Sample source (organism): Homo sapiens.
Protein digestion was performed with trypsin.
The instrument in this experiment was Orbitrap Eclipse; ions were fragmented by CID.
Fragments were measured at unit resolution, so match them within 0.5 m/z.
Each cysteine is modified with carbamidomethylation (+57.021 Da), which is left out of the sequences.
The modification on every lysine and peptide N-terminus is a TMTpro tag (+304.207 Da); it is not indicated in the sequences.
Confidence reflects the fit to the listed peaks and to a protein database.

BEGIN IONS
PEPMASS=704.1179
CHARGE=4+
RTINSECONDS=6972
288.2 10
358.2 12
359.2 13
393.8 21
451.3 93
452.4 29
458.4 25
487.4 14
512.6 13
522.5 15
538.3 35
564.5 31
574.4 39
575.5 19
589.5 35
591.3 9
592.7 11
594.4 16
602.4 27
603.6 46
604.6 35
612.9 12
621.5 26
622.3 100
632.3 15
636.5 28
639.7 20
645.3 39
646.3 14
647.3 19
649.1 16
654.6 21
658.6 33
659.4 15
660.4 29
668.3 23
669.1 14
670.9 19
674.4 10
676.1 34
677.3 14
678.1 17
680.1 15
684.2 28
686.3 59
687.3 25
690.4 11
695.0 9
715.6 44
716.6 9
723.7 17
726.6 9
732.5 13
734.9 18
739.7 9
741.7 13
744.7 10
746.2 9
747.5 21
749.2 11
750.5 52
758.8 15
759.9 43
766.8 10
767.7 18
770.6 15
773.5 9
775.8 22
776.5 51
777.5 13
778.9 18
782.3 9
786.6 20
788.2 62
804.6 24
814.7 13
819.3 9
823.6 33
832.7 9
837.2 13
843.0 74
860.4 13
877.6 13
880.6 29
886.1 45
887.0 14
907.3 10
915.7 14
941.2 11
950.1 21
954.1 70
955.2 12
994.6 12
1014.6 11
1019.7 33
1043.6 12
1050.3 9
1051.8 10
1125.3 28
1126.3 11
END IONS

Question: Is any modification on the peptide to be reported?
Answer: None to report.

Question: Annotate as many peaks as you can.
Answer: 288.2 y2; 359.2 y3; 487.4 y4; 574.4 y5; 575.5 y5 isotope; 602.4 b3; 632.3 y11++; 645.3 y6; 646.3 y6 isotope; 676.1 y12++; 715.6 b4; 716.6 b4 isotope; 776.5 y7; 777.5 y7 isotope; 786.6 b5; 804.6 y14++; 823.6 b12-H2O++; 832.7 b12++; 886.1 y15++; 907.3 y8; 915.7 b6; 950.1 y16++; 954.1 b14++; 1014.6 y17++; 1019.7 b15++; 1043.6 b7; 1050.3 y18++

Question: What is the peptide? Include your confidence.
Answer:
1. LAILAEQYEQSINEMMASQALR (confident, 99%)

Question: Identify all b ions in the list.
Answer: b3, b4, b5, b6, b7, b12, b14 and b15.

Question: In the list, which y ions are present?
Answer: y2, y3, y4, y5, y6, y7, y8, y11, y12, y14, y15, y16, y17 and y18.

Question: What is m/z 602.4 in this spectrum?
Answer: That peak, m/z 602.4, is b3: the first 3 residues (LAI), charge 1+.